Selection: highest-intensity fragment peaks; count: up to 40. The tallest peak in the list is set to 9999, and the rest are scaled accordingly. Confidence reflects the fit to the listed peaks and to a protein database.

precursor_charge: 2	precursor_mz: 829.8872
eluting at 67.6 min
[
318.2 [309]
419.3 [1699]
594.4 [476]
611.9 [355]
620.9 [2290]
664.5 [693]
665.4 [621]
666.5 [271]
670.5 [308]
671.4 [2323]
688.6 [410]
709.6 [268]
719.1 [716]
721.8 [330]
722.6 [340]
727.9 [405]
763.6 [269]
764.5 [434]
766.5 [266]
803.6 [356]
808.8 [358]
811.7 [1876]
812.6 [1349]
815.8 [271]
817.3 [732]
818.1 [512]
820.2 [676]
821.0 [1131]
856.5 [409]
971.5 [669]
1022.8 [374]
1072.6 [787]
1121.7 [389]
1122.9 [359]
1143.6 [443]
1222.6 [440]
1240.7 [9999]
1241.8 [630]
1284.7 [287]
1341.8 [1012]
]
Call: GFLTPATDFDGEFNK (confident)
Mods: none | Chemical formula: C76H107N17O25 | Theoretical neutral mass: 1657.7624 Da | Mass error: -1.5 ppm | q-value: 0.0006 | Protein match: Aconitate hydratase (SAMN02745229_03088, A0A1M6B4F6)
Explained peaks:
- 594.4: y5
- 856.5: y7
- 971.5: y8
- 1072.6: y9
- 1143.6: y10
- 1240.7: y11
- 620.9: y11 2+
- 1341.8: y12
- 671.4: y12 2+
- 318.2: b3
- 419.3: b4
- 688.6: b7
- 803.6: b8
- 1222.6: y11-H2O
- 611.9: y11-H2O 2+
- 670.5: b7-H2O
- 821.0: prec-H2O 2+
- 1241.8: y11 13C

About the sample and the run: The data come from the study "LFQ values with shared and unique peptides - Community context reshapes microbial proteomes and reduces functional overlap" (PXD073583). Recorded for this sample: medium: YCFA medium. For digestion, trypsin was used. Dissociation method: CID. Low-resolution MS/MS; allow 0.5 m/z on fragment masses.